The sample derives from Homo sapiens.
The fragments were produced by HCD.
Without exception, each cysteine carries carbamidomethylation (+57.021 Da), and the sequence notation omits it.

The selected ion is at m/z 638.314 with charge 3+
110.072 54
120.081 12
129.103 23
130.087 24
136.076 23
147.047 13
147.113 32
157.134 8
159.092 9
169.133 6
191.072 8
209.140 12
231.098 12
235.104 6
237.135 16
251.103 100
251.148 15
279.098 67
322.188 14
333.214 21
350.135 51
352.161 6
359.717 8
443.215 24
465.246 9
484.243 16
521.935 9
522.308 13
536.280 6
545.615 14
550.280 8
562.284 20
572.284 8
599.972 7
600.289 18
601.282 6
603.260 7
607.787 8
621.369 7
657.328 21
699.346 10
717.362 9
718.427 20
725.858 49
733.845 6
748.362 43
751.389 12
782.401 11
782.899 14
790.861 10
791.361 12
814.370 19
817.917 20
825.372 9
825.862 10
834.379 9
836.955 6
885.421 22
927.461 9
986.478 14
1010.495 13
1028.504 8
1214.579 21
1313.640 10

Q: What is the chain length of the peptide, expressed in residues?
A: 16 residues.

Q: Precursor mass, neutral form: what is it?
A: It comes to 1911.920 Da, via (m/z − 1.00728) × 3.

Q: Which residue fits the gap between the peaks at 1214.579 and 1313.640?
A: A difference of 99.061 is observed; it matches valine (V), residue mass 99.068.

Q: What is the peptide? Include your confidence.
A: DYALHVDITHWNDSVK (99%)

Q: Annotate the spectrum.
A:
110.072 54 imm H
120.081 12 none
129.103 23 y1-H2O
130.087 24 y1-NH3
136.076 23 imm Y
147.047 13 none
147.113 32 y1
157.134 8 none
159.092 9 imm W
169.133 6 none
191.072 8 none
209.140 12 internal-HV-CO
231.098 12 none
235.104 6 none
237.135 16 internal-HV
251.103 100 a2
251.148 15 none
279.098 67 b2
322.188 14 internal-ALH
333.214 21 y3
350.135 51 b3
352.161 6 internal-HVD
359.717 8 none
443.215 24 y7++
465.246 9 internal-LHVD
484.243 16 none
521.935 9 y13+++
522.308 13 none
536.280 6 none
545.615 14 y14+++
550.280 8 y9++
562.284 20 y5
572.284 8 none
599.972 7 y15+++
600.289 18 none
601.282 6 none
603.260 7 none
607.787 8 none
621.369 7 none
657.328 21 y11++
699.346 10 b6
717.362 9 none
718.427 20 none
725.858 49 y12++
733.845 6 none
748.362 43 y6
751.389 12 none
782.401 11 y13++
782.899 14 y13++ 13C
790.861 10 b13++
791.361 12 b13++ 13C
814.370 19 b7
817.917 20 y14++
825.372 9 b14-H2O++
825.862 10 b14-NH3++
834.379 9 b14++
836.955 6 none
885.421 22 y7
927.461 9 b8
986.478 14 y8
1010.495 13 b9-H2O
1028.504 8 b9
1214.579 21 y10
1313.640 10 y11